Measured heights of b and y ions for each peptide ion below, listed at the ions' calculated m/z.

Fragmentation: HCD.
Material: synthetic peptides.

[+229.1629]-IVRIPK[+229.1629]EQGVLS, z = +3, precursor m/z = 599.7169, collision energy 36
106.05	24	y1
219.13	100	y2
299.72	84	b3(2+)
343.25	48	b1
356.26	16	b4(2+)
442.32	20	b2
503.28	8	y5
543.82	4	y8(2+)
583.41	12	b6(2+)
598.42	16	b3
647.93	36	b7(2+)
678.41	8	y10(2+)
711.96	80	b8(2+)
727.95	40	y11(2+)
740.47	96	b9(2+)
790.01	92	b10(2+)
846.55	8	b11(2+)
1086.64	16	y8
1199.72	4	y9

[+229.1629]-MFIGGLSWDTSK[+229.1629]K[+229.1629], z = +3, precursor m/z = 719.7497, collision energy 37
361.21	39	b1
367.27	4	y2(2+)
376.28	20	y1
410.79	8	y3(2+)
461.31	100	y4(2+)
508.28	40	b2
518.82	9	y5(2+)
611.86	10	y6(2+)
621.36	26	b3
655.38	15	y7(2+)
678.38	9	b4
711.92	4	y8(2+)
733.53	5	y2
735.41	18	b5
740.43	9	y9(2+)
768.94	38	y10(2+)
825.48	23	y11(2+)
848.49	14	b6
891.49	6	b12(2+)
899.02	29	y12(2+)
921.61	10	y4
935.52	12	b7
1036.64	10	y5
1121.60	1	b8
1222.72	5	y6
1236.63	21	b9
1309.75	7	y7
1337.68	1	b10
1479.86	2	y9
1536.88	5	y10

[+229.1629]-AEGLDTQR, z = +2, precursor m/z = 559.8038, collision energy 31
175.12	20	y1
301.21	6	b1
404.23	68	y3
430.25	9	b2
487.27	5	b3
600.36	10	b4
689.36	13	y6
715.38	100	b5
816.43	15	b6
818.40	8	y7
944.49	15	b7

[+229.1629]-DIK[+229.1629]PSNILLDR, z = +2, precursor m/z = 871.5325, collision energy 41
175.12	100	y1
290.15	7	y2
345.20	55	b1
403.23	5	y3
458.28	20	b2
516.31	8	y4
557.34	57	b6(2+)
613.88	31	b7(2+)
642.90	5	y9(2+)
670.42	17	b8(2+)
699.44	26	y10(2+)
726.96	6	b9(2+)
784.48	9	b10(2+)
815.54	23	b3
927.53	45	y8
1113.67	14	b6
1397.87	20	y10
1567.95	8	b10

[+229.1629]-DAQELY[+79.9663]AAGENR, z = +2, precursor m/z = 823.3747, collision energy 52
175.12	50	y1
289.16	32	y2
345.20	100	b1
416.23	42	b2
418.20	3	y3
475.23	6	y4
544.29	54	b3
546.26	6	y5
617.30	4	y6
673.34	69	b4
786.42	22	b5

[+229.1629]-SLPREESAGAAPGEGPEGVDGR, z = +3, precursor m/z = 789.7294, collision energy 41
175.12	14	y1
232.14	100	y2
317.20	13	b1
342.22	4	b4(2+)
347.17	9	y3
406.75	2	b5(2+)
430.29	21	b2
471.27	8	b6(2+)
503.26	24	y5
514.78	2	b7(2+)
535.25	12	y11(2+)
550.30	3	b8(2+)
578.81	23	b9(2+)
614.33	42	b10(2+)
632.30	3	y6
649.85	38	b11(2+)
698.38	3	b12(2+)
726.89	9	b13(2+)
729.35	15	y7
786.37	35	y8
791.41	13	b14(2+)
819.92	19	b15(2+)
915.42	7	y9
932.97	2	b17(2+)
961.48	2	b18(2+)
969.45	2	y20(2+)
972.44	22	y10
1068.52	4	b20(2+)
1069.49	48	y11
1140.53	10	y12
1156.62	7	b9
1227.65	10	b10
1268.59	6	y14
1298.69	15	b11

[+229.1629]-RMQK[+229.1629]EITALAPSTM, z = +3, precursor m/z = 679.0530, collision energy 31
150.06	12	y1
251.11	24	y2
435.19	28	y4
506.23	4	y5
566.34	4	b5(2+)
673.40	16	b7(2+)
708.92	36	b8(2+)
765.47	56	b9(2+)
800.98	100	b10(2+)
893.03	8	b12(2+)

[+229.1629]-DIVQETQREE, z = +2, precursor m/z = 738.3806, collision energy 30
148.06	3	y1
277.10	5	y2
345.20	100	b1
433.20	12	y3
458.28	53	b2
557.35	58	b3
561.26	7	y4
600.33	69	b8(2+)
662.31	45	y5
664.85	67	b9(2+)
685.41	35	b4
791.35	12	y6
814.45	45	b5
915.50	13	b6
919.41	22	y7
1018.48	24	y8
1043.56	6	b7
1131.56	29	y9